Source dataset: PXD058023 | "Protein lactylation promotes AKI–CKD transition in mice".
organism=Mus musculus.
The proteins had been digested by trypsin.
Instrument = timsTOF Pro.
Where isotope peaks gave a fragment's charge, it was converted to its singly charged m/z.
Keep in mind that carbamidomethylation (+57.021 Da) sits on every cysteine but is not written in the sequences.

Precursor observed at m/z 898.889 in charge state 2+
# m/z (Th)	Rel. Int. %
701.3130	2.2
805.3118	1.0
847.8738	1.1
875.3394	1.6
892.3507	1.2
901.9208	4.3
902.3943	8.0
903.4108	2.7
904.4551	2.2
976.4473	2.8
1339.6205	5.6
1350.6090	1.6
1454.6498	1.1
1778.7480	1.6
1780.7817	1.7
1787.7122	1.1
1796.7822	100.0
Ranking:
* NGSGMCK[hydroxyisobutyryl]AGFAGDDAPR	uncertain
Neutral mass: 1795.763 Da
Labelled peaks:
y(7): 701.31
b(8)-17: 875.34
b(8): 892.35
y(10): 976.45
y(12): 1350.61